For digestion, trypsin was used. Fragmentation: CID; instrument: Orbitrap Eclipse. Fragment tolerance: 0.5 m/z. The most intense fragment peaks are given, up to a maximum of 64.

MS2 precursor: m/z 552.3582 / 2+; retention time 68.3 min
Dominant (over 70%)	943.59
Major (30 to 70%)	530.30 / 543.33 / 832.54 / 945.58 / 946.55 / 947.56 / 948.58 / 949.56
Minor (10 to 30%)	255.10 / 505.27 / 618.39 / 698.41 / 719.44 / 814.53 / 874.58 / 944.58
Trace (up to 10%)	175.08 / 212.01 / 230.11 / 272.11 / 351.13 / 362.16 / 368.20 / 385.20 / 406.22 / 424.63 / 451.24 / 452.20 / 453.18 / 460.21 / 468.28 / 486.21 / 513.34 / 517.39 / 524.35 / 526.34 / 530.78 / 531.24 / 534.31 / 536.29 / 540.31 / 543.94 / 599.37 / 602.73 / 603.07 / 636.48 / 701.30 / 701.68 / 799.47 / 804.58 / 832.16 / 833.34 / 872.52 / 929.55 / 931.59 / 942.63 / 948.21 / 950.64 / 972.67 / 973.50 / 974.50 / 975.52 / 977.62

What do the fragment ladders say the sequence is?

Precursor: m/z 552.3582; charge: 2+; neutral mass: 1102.702 Da.

y ions in order from the C-terminus, measured from water plus a proton (19.018):
y1 175.08: +156.06 = R
y2 272.11: +97.03 = P
y3 385.20: +113.09 = L/I
y4 486.21: +101.01 = T
y5 599.37: +113.16 = L/I
y6 698.41: +99.04 = V
Mass difference, last y ion to MH+: 405.30 = T with the terminal +304.21

b ions in order from the N-terminus, measured from a proton (1.007):
b1 406.22: +405.21 = T with the terminal +304.21
b2 505.27: +99.05 = V
b3 618.39: +113.12 = L/I
b4 719.44: +101.05 = T
b5 832.54: +113.10 = L/I
b6 929.55: +97.01 = P
Last b -> MH+ - H2O (whole peptide): 156.15 = R

The peptide in the match is (tmtpro)-TVLTLPR, at 1102.703 Da by calculation. Caveat: nothing in these steps tells L from I.

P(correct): 99%
Annotation:
  832.54 b5
  543.33 p-H2O^2
  814.53 b5-H2O
  255.10 y2-NH3
  719.44 b4
  698.41 y6
  618.39 b3
  505.27 b2
  406.22 b1
  599.37 y5
  272.11 y2
  929.55 b6
  486.21 y4
  368.20 y3-NH3
  385.20 y3
  468.28 y4-H2O
  175.08 y1